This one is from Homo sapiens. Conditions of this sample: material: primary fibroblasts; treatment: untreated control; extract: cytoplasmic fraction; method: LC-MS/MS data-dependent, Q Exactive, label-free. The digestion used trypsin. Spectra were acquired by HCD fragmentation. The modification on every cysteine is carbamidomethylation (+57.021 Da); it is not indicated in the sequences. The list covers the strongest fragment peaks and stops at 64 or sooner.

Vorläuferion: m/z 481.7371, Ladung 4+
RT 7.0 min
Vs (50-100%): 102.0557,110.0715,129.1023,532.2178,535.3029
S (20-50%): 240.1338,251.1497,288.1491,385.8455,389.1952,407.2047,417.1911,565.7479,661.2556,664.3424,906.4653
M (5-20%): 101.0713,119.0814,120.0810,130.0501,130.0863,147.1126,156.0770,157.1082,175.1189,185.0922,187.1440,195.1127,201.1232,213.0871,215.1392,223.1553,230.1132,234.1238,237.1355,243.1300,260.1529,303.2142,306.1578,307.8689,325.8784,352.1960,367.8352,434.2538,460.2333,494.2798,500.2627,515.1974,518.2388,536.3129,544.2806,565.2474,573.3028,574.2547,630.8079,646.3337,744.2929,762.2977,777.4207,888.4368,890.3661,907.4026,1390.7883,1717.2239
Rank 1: RMEDETQKELETMRK, 0.99
Mass error: +0.2 ppm
Matched intensity: 62%
Bond coverage: 13 of 14
Protein's organism: Homo sapiens
Measured neutral mass: 1922.919 Da
Order not shown by the fragments: R1-M2
Fragment matches: y1 = 147.1126 | y2 = 303.2142 | y3 = 434.2538 | y4 = 535.3029 | y5 = 664.3424 | y6 = 777.4207 | y7 = 906.4653 | b2 = 288.1491 | b3 = 417.1911 | b4 = 532.2178 | b5 = 661.2556 | b6 = 762.2977 | b7 = 890.3661 | b9^2 = 574.2547 | y1-H2O = 129.1023 | y1-NH3 = 130.0863 | y5-H2O = 646.3337 | y9-NH3^2 = 573.3028 | b4-NH3 = 515.1974 | b6-H2O = 744.2929 | b9-H2O^2 = 565.2474 | b9-NH3^2 = 565.7479 | a2 = 260.1529 | a3 = 389.1952 | TQ internal = 230.1132 | ETMR internal = 518.2388 | immonium Q = 101.0713 | immonium E = 102.0557